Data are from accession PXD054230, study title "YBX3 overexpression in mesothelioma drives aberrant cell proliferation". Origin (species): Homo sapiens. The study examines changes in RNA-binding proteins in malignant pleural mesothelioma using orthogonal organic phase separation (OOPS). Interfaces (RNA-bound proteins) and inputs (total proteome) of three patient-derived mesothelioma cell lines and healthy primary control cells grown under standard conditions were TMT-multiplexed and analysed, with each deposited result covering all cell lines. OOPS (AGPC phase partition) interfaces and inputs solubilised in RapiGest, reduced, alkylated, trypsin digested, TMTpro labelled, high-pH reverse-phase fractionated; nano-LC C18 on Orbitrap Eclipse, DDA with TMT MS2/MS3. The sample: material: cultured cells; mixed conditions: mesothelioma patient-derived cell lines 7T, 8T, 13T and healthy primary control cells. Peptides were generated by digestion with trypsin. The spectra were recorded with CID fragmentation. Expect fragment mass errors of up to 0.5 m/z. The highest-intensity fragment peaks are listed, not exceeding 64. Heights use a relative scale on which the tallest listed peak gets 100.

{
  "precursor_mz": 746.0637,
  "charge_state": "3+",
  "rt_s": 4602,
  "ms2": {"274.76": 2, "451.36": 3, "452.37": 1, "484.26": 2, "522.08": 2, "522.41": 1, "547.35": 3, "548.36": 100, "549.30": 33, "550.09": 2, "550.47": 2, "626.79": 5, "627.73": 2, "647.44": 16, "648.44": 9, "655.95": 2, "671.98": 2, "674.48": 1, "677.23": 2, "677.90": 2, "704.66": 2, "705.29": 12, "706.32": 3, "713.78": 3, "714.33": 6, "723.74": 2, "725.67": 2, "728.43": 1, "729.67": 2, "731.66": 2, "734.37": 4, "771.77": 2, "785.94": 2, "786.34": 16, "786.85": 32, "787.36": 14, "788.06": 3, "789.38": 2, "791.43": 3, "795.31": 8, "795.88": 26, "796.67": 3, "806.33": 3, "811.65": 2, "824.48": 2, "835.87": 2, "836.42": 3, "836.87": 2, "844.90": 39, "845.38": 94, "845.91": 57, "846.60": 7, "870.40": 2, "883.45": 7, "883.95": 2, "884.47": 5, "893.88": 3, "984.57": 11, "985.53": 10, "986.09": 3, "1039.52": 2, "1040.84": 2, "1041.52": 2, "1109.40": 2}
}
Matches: no peptide assigned
Precursor neutral mass: 2235.169 Da